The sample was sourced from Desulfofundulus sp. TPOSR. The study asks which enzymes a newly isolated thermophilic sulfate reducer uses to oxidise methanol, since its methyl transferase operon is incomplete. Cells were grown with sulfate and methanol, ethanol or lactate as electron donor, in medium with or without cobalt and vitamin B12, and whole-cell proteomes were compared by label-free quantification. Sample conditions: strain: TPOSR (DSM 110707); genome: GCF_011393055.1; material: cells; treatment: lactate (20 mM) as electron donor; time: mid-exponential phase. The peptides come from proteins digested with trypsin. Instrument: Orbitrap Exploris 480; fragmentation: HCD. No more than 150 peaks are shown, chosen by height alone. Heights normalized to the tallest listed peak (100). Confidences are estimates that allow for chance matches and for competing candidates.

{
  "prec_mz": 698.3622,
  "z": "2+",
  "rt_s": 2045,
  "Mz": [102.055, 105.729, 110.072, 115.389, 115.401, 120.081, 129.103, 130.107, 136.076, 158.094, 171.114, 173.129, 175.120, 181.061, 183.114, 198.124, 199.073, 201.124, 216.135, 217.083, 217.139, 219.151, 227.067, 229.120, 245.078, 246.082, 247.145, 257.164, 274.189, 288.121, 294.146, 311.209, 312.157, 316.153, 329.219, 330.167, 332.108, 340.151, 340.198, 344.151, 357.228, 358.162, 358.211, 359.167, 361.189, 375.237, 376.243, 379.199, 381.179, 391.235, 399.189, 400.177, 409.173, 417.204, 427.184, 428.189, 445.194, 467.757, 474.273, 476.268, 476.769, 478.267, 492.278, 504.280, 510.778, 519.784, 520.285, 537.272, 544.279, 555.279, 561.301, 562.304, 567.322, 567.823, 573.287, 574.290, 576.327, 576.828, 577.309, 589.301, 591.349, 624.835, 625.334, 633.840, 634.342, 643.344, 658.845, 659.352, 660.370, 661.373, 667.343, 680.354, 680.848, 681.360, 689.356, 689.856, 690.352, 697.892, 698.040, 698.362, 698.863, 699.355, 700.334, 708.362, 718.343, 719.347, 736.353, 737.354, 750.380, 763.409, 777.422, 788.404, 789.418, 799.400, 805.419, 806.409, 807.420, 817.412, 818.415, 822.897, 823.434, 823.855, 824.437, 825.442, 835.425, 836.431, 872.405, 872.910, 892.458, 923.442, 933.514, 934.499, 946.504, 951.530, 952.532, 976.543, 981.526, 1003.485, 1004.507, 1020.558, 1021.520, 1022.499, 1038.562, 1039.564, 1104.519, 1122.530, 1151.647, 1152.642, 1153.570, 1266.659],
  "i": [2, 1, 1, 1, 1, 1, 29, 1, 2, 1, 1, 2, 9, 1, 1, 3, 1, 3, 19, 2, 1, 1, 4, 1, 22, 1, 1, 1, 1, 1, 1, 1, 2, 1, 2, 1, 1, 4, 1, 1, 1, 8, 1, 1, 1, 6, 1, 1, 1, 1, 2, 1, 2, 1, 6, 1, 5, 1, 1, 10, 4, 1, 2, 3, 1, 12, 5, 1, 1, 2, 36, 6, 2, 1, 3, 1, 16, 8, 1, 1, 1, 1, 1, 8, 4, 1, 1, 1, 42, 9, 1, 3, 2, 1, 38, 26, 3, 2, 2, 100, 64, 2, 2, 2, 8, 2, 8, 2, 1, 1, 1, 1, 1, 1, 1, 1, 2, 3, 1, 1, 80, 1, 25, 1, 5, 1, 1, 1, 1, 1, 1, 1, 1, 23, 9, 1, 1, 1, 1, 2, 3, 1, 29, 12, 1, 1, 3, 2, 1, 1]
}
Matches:
* EDLSKYVGETVR	99%
PTMs: none
Formula: C60H98N16O22
Calculated monoisotopic mass: 1394.7042 Da
Error: +4.1 ppm
Matched intensity: 89%
Bonds covered: 11 of 11
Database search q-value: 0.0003
Protein: 4-hydroxy-3-methylbut-2-enyl diphosphate reductase (ispH, A0A1M6HHQ0)
Residues whose order the peaks leave open: none
Assigned peaks: {"698.362": "prec++", "823.434": "y7+", "698.863": "prec++ iso1", "660.370": "y6+", "689.356": "prec-H2O++", "561.301": "y5+", "1038.562": "y9+", "689.856": "prec-H2O++ iso1", "824.437": "y7+ iso1", "951.530": "y8+", "245.078": "b2+", "216.135": "SK internal", "576.327": "y10++", "519.784": "y9++", "1039.564": "y9+ iso1", "476.268": "y8++", "661.373": "y6+ iso1", "952.532": "y8+ iso1", "175.120": "y1+", "576.828": "y10++ iso1", "718.343": "b6-H2O+", "736.353": "b6+", "358.162": "b3+", "633.840": "y11++", "562.304": "y5+ iso1", "427.184": "b4-H2O+", "375.237": "y3+", "445.194": "b4+", "835.425": "b7+", "520.285": "y9++ iso1", "227.067": "b2-H2O+", "476.769": "y8++ iso1", "340.151": "b3-H2O+", "634.342": "y11++ iso1", "1151.647": "y10+", "201.124": "LS internal", "504.280": "y4+", "690.352": "prec-H2O++ iso2", "573.287": "b5+", "198.124": "SK-H2O internal", "817.412": "b7-H2O+", "329.219": "LSK internal", "102.055": "a1+", "737.354": "b6+ iso1", "719.347": "b6-H2O+ iso1", "1020.558": "y9-H2O+", "555.279": "b5-H2O+", "708.362": "a6+", "173.129": "LS-CO internal", "567.322": "y10-H2O++", "217.083": "a2+", "136.076": "imm Y", "1152.642": "y10+ iso1", "217.139": "SK internal iso1", "246.082": "b2+ iso1", "274.189": "y2+", "836.431": "b7+ iso1", "544.279": "y5-NH3+", "467.757": "y8-NH3++", "806.409": "y7-NH3+", "379.199": "SKY internal", "934.499": "y8-NH3+", "567.823": "y10-H2O++ iso1", "330.167": "a3+", "428.189": "b4-H2O+ iso1", "359.167": "b3+ iso1", "805.419": "y7-H2O+", "818.415": "b7-H2O+ iso1", "361.189": "SKY-H2O internal", "510.778": "y9-H2O++", "376.243": "y3+ iso1", "625.334": "y11-H2O++ iso1", "229.120": "DL internal", "478.267": "SKYV internal", "1104.519": "b10-H2O+", "358.211": "y3-NH3+", "624.835": "y11-H2O++", "643.344": "y6-NH3+", "391.235": "KYV internal", "311.209": "LSK-H2O internal", "158.094": "y1-NH3+", "316.153": "DLS internal", "1122.530": "b10+", "357.228": "y3-H2O+", "574.290": "b5+ iso1", "825.442": "y7+ iso2", "1003.485": "b9-H2O+", "183.114": "LS-H2O internal", "257.164": "y2-NH3+", "933.514": "y8-H2O+", "288.121": "GET internal"}